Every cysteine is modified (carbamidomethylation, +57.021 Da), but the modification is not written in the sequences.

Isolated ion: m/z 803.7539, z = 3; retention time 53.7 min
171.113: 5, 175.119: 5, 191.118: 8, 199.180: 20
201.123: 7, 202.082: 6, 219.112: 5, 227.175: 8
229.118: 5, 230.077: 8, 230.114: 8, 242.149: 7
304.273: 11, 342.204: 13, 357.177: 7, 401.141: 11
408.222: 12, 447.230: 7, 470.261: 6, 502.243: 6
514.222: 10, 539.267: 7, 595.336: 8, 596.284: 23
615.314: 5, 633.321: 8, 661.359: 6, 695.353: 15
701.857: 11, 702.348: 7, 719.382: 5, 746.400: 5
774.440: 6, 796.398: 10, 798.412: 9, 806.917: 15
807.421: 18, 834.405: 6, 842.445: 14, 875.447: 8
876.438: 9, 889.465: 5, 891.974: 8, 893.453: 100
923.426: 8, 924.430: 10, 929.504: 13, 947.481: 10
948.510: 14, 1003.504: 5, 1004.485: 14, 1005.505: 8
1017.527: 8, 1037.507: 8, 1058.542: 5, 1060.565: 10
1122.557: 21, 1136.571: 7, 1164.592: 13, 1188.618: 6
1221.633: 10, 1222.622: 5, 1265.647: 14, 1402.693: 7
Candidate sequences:
  NDGNILVAPLHTFQDITASLNR (0.99)
PTMs: none; Calculated mass: 2408.2448 Da; Precursor mass error: -2.1 ppm; Share of listed intensity explained: 33%
Fragment annotation: 175.119: y1, 661.359: y6, 774.440: y7, 889.465: y8, 1017.527: y9, 1164.592: y10, 1265.647: y11, 633.321: y11++, 1402.693: y12, 701.857: y12++, 806.917: y14++, 842.445: y15++, 891.974: y16++, 948.510: y17++, 230.077: b2, 401.141: b4, 514.222: b5, 1004.485: b19++, 798.412: y14-NH3++, 876.438: b9-H2O, 202.082: a2, 357.177: internal QDI, 807.421: y14++ isotope
Probably co-isolated: LLDFGSLSNLQVTQPTVGMNFK (3+), giving 227.175: b2, 408.222: y3, 596.284: y5, 695.353: y6, 746.400: b7, 796.398: y7, 893.453: y8, 947.481: b9, 1060.565: b10, 1122.557: y10, 1188.618: b11

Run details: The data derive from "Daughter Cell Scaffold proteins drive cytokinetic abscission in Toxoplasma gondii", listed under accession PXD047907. The sample was obtained from Toxoplasma gondii GT1. Proteins were proteolysed with trypsin. Instrument for these spectra: Q Exactive.